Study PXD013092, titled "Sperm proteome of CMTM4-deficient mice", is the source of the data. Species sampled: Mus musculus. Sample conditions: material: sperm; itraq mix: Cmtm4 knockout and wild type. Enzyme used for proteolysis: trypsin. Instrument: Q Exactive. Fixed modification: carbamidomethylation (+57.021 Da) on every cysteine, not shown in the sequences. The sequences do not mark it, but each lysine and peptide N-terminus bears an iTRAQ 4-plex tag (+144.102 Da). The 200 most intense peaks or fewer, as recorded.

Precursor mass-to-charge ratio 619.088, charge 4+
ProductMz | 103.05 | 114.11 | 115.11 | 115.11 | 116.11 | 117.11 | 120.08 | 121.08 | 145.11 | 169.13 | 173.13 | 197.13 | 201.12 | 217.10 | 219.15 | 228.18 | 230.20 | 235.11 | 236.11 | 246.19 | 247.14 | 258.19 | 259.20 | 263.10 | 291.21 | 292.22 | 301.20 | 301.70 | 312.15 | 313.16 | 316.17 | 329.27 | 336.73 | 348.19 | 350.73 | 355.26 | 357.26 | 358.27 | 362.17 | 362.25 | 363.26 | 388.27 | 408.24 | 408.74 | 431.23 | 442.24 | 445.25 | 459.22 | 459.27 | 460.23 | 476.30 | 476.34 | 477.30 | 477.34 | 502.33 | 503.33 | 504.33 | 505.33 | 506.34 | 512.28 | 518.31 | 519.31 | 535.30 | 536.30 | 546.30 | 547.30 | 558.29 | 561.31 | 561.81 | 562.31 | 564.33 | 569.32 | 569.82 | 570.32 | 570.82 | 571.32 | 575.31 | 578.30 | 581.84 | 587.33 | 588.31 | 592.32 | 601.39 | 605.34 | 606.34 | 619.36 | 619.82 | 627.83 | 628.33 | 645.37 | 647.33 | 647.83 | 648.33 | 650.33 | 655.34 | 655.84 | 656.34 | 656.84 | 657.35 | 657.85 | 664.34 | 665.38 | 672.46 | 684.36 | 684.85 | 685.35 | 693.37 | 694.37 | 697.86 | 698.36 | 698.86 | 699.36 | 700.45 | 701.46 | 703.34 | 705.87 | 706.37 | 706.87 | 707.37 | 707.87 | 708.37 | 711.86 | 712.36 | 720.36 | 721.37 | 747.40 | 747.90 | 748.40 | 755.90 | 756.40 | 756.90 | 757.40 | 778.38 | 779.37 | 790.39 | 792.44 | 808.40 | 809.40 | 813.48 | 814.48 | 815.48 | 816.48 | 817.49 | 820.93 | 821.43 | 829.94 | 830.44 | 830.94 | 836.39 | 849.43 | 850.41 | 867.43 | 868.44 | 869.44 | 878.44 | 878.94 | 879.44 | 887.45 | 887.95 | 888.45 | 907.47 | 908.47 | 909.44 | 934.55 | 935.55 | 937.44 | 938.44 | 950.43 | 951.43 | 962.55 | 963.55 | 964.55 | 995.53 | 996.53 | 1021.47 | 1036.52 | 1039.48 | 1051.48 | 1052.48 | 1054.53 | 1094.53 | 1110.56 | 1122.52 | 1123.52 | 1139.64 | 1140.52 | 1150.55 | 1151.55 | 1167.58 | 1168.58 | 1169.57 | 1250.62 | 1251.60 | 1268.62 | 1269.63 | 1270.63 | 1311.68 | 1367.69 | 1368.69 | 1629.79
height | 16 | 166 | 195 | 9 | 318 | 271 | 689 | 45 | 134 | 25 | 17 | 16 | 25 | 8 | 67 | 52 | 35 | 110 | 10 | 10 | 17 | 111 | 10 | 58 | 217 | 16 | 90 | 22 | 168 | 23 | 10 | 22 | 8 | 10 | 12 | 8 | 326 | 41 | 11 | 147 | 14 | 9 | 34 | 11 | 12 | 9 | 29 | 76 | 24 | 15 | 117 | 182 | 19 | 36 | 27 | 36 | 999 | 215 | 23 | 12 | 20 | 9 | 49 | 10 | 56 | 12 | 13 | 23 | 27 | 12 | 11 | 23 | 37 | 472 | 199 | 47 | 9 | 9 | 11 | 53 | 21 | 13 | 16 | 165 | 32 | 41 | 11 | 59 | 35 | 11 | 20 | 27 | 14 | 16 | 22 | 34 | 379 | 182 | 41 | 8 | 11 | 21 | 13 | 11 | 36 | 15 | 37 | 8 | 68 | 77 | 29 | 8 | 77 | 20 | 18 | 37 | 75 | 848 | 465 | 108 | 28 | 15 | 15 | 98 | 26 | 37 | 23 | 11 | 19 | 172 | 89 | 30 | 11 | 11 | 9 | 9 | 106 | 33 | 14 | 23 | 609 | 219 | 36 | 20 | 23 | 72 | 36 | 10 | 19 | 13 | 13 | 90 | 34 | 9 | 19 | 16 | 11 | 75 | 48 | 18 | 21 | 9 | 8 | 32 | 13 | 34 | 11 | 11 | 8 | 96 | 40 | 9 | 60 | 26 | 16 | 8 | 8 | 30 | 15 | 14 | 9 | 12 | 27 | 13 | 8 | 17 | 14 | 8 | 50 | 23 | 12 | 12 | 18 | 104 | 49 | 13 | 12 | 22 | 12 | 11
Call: IVFPVDFVTGDKFDENAK
Confidence: 99%
Alternatives: -
Formula: C107[13C]9H177N24[15N]3O32 | Calculated mass: 2472.3266 Da | Bonds covered: 17 of 17 | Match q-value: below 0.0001 | From protein: Phosphoglycerate kinase 2 (Pgk2, P09041) | Species: Mus musculus | Precursor neutral mass: 2472.323 Da
Assigned peaks: tag reporter (114.11) | tag reporter (115.11) | tag reporter (115.11) | tag reporter (116.11) | tag reporter (117.11) | immonium F (120.08) | immonium F iso1 (121.08) | intact tag (145.11) | internal PV-CO (169.13) | internal VT-CO (173.13) | internal PV (197.13) | internal VT (201.12) | internal VF-CO (219.15) | a1 (230.20) | internal DF-CO (235.11) | internal DF-CO iso1 (236.11) | internal VF (247.14) | b1 (258.19) | b1 iso1 (259.20) | internal DF (263.10) | y1 (291.21) | y1 iso1 (292.22) | internal PVD (312.15) | internal PVD iso1 (313.16) | a2 (329.27) | internal FVT (348.19) | b2 (357.26) | b2 iso1 (358.27) | internal VDF (362.17) | y2 (362.25) | y2 iso1 (363.26) | internal GDK (445.25) | internal FPVD (459.22) | y3-NH3 (459.27) | internal FPVD iso1 (460.23) | y3 (476.30) | a3 (476.34) | y3 iso1 (477.30) | a3 iso1 (477.34) | b3 (504.33) | b3 iso1 (505.33) | b3 iso2 (506.34) | internal DKF (535.30) | internal DKF iso1 (536.30) | internal TGDK (546.30) | internal TGDK iso1 (547.30) | internal PVDFV (558.29) | y7-H2O^2 (561.31) | y7-NH3^2 (561.81) | y7-NH3^2 iso1 (562.31) | y7^2 (570.32) | y7^2 iso1 (570.82) | y7^2 iso2 (571.32) | y4-H2O (587.33) | y4-NH3 (588.31) | internal GDKF (592.32) | b4 (601.39) | y4 (605.34) | y4 iso1 (606.34) | y8^2 (627.83) | y8^2 iso1 (628.33) | y9-H2O^2 (647.33) | y9-NH3^2 (647.83) | y9-NH3^2 iso1 (648.33) | internal DKFD (650.33) | y9^2 (656.34) | y9^2 iso1 (656.84) | y9^2 iso2 (657.35) | y9^2 iso3 (657.85) | internal KFDE (664.34) | a5 (672.46) | y10-H2O^2 (697.86) | y10-NH3^2 (698.36) | y10-NH3^2 iso1 (698.86) | y10-NH3^2 iso2 (699.36) | b5 (700.45) | b5 iso1 (701.46) | y5-NH3 (703.34) | y16^3 (706.37) | y10^2 (706.87) | y10^2 iso1 (707.37) | y10^2 iso2 (707.87) | y10^2 iso3 (708.37) | y5 (720.36) | y5 iso1 (721.37) | y11-H2O^2 (747.40) | y11-H2O^2 iso1 (747.90) | y11-H2O^2 iso2 (748.40) | y11^2 (756.40) | y11^2 iso1 (756.90) | y11^2 iso2 (757.40) | b6 (815.48) | b6 iso1 (816.48) | b6 iso2 (817.49) | y12-H2O^2 (820.93) | y12-NH3^2 (821.43) | y12^2 (829.94) | y12^2 iso1 (830.44) | y12^2 iso2 (830.94) | y6-H2O (849.43) | y6-NH3 (850.41) | y6 (867.43) | y6 iso1 (868.44) | y6 iso2 (869.44) | y13-H2O^2 (878.44) | y13-H2O^2 iso1 (878.94) | y13-H2O^2 iso2 (879.44) | y13^2 (887.45) | y13^2 iso1 (887.95) | y13^2 iso2 (888.45) | a7 (934.55) | a7 iso1 (935.55) | b7 (962.55) | b7 iso1 (963.55) | b7 iso2 (964.55) | y9 (1311.68)